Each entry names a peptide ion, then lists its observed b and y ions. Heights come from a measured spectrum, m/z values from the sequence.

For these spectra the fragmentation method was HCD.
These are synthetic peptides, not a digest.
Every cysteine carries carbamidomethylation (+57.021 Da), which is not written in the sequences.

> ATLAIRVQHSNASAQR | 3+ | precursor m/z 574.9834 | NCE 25
173.092	26	b2
175.119	5	y1
286.176	6	b3
313.703	1	b6^2+
357.213	10	b4
367.183	2	y7^2+
374.215	3	y3
427.266	3	b8^2+
435.712	17	y8^2+
461.247	12	y4
470.297	1	b5
495.796	29	b9^2+
499.742	1	y9^2+
532.284	14	y5
539.312	28	b10^2+
549.276	4	y10^2+
596.333	13	b11^2+
626.398	3	b6
627.327	17	y11^2+
631.852	11	b12^2+
646.327	29	y6
675.368	6	b13^2+
683.869	48	y12^2+
710.886	10	b14^2+
719.387	95	y13^2+
725.467	3	b7
733.359	36	y7
774.916	3	b15^2+
775.929	100	y14^2+
826.453	9	y15^2+
853.525	16	b8
870.418	6	y8
990.584	3	b9

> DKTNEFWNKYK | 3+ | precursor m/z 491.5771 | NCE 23
147.113	22	y1
244.129	12	b2
276.661	4	y4^2+
294.635	4	b5^2+
310.176	8	y2
345.177	3	b3
369.700	17	y5^2+
438.271	6	y3
443.235	33	y6^2+
459.220	7	b4
461.209	4	b7^2+
552.314	44	y4
564.777	17	y8^2+
588.262	50	b5
615.301	100	y9^2+
663.809	11	b10^2+
679.349	5	y10^2+
735.331	21	b6
738.393	48	y5
885.462	6	y6
921.410	4	b7

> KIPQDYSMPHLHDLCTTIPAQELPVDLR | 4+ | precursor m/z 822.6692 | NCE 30
175.119	11	y1
242.186	9	b2
288.203	93	y2
300.179	10	y5^2+
403.230	7	y3
485.272	4	y8^2+
502.298	5	y4
559.280	2	b14^3+
569.317	36	y10^2+
582.325	9	b5
599.351	100	y5
612.624	5	b15^3+
712.435	36	y6
781.875	6	b13^2+
816.400	2	b21^3+
832.420	3	b7
838.417	12	b14^2+
841.478	31	y7
859.414	2	b22^3+
918.432	7	b15^2+
963.460	6	b8
968.956	2	b16^2+
969.536	20	y8
1019.480	14	b17^2+
1040.573	18	y9
1076.022	15	b18^2+
1137.626	78	y10
1224.096	2	b21^2+
1288.617	3	b22^2+

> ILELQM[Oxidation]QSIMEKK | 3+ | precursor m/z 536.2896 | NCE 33
147.113	56	y1
227.175	74	b2
275.208	67	y2
356.218	32	b3
404.250	21	y3
505.754	11	y8^2+
535.291	57	y4
569.783	31	y9^2+
626.325	60	y10^2+
648.375	26	y5
690.847	87	y11^2+
735.407	62	y6
747.389	100	y12^2+
863.466	46	y7
1010.501	49	y8
1138.559	19	y9
1251.644	6	y10

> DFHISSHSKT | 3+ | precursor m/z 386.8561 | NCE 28
120.066	66	y1
236.629	12	y4^2+
248.160	18	y2
263.103	11	b2
280.145	6	y5^2+
323.661	19	y6^2+
335.193	31	y3
380.203	59	y7^2+
400.162	60	b3
412.688	11	b7^2+
448.733	100	y8^2+
472.251	21	y4
513.246	19	b4
520.251	9	b9^2+
559.283	8	y5
600.278	11	b5
646.315	36	y6
759.400	10	y7